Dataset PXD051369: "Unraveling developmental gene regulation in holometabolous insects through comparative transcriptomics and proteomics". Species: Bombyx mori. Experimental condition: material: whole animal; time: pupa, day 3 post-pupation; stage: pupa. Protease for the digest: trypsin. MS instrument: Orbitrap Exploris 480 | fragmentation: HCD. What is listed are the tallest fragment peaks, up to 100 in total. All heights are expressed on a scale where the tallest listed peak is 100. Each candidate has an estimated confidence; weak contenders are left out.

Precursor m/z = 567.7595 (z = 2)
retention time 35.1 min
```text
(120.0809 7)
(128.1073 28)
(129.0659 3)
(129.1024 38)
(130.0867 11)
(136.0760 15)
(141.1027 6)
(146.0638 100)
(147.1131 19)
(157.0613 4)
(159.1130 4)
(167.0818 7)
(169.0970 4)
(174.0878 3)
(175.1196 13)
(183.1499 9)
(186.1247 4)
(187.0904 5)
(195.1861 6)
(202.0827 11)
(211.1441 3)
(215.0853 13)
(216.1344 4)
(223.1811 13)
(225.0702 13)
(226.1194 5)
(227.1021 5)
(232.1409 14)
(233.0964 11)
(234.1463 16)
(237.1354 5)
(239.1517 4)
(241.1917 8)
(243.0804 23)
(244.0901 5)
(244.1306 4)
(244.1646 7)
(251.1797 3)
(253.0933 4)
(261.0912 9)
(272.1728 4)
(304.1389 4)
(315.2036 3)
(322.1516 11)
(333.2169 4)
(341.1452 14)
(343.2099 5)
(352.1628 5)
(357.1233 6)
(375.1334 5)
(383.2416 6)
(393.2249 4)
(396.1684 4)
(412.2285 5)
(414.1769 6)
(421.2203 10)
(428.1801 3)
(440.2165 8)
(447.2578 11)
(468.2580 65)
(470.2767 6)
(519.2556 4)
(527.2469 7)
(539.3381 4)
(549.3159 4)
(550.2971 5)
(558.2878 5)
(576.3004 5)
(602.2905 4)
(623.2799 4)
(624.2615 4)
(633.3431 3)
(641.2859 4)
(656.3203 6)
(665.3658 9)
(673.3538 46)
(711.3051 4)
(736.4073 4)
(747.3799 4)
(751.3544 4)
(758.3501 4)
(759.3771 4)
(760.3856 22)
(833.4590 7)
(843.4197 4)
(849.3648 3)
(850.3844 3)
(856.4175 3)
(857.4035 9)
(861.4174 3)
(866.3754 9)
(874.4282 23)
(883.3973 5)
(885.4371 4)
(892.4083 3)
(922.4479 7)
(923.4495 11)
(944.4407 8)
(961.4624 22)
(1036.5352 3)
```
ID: (ac)-MSNSPENVSK (good, 85%)
Chemical formula: C45H75N13O19S | Error: +1.9 ppm | Cleavages seen: 9 of 9 | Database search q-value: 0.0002 | Species: Bombyx mori | Measured neutral mass: 1133.504 Da
Peak labels: a1 146.06, y6 673.35, y1-18 129.10, b2-18 243.08, y8 874.43, y7 760.39, y9 961.46, y1 147.11, y2 234.15, internal PEN 341.15, a2 233.10, y1-17 130.09, y4 447.26, y8-17 857.40, b2 261.09, y9-17 944.44, internal PENV 440.22, internal PENVS 527.25, b3-18 357.12, y5-18 558.29, y5 576.30, b3 375.13, y3 333.22, y2-18 216.13, y8-18 856.42, internal NSPE 428.18, y3-18 315.20